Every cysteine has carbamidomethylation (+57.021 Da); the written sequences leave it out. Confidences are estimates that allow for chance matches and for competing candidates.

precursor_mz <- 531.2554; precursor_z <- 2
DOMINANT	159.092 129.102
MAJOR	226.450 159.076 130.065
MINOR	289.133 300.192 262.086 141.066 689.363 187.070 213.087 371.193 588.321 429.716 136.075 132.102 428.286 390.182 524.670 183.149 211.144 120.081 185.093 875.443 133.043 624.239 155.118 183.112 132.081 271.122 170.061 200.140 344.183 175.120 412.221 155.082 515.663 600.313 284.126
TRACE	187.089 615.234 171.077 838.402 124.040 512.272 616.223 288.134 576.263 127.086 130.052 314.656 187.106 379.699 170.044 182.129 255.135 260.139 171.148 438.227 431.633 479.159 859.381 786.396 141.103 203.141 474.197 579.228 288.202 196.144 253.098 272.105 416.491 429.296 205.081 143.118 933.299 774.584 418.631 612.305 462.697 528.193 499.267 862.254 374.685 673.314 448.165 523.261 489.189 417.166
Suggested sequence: GEWTCKPIA
Estimated confidence: near certain, 99%
Not ruled out: -
Formula: C47H72N12O14S; Precursor error: -4.6 ppm; Cleavages seen: 6 of 8; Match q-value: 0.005; Taxon: Homo sapiens; Measured neutral mass: 1060.496 Da
Ion assignments: 133.043: Imm-C(cam); 159.076: a2; 159.092: Imm-W; 187.070: b2; 203.141: y2; 300.192: y3; 390.182: internal TCK; 428.286: y4; 429.716: y7-NH3(2+); 438.227: y7(2+); 448.165: internal WTC; 474.197: b4; 499.267: internal CKPI; 576.263: internal WTCK; 588.321: y5; 616.223: b5-H2O; 689.363: y6; 859.381: b7; 875.443: y7

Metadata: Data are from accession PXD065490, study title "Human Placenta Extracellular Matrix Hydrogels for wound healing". In terms of species, the sample is from Homo sapiens. Recorded for this sample: material: decellularized placental extracellular matrix. The digestion used trypsin. Spectra were acquired on Orbitrap Exploris 480.